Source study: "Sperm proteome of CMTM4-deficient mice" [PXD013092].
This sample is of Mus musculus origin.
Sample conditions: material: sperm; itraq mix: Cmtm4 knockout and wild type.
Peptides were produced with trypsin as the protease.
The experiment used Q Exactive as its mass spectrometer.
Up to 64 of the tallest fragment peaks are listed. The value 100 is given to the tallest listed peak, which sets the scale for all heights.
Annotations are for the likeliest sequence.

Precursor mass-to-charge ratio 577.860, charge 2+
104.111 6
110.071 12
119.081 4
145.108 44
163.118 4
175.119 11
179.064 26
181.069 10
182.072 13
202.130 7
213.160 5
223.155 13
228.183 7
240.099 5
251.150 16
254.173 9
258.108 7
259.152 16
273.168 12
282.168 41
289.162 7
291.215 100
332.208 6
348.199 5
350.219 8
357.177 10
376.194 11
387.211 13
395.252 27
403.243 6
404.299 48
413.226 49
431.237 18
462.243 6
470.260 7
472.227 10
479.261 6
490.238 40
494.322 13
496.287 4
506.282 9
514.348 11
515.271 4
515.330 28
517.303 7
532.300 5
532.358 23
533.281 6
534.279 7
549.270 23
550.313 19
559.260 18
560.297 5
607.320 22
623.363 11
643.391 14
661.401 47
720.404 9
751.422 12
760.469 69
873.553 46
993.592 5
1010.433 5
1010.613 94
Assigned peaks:
m/z 110.071: immonium H
m/z 145.108: whole tag
m/z 213.160: int IV
m/z 240.099: int EQ-H2O
m/z 254.173: a_1
m/z 258.108: int EQ
m/z 282.168: b_1
m/z 291.215: y_1
m/z 357.177: int VEQ
m/z 395.252: b_2
m/z 404.299: y_2
m/z 470.260: int IVEQ
m/z 494.322: b_3
m/z 514.348: y_3-H2O
m/z 515.330: y_3-NH3
m/z 532.358: y_3
m/z 623.363: b_4
m/z 643.391: y_4-H2O
m/z 661.401: y_4
m/z 751.422: b_5
m/z 760.469: y_5
m/z 873.553: y_6
Assignment: (+144.10)-HIVEQIK(+144.10), probability 99%
Mods: an iTRAQ 4-plex tag on the N-terminus and an iTRAQ 4-plex tag on K7; Calculated mass: 1153.7063 Da; Backbone bonds with an ion: 6 of 6; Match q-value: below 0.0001; Protein: Cilia- and flagella-associated protein 45 (Cfap45, Q9D9U9); Protein positions: 260-266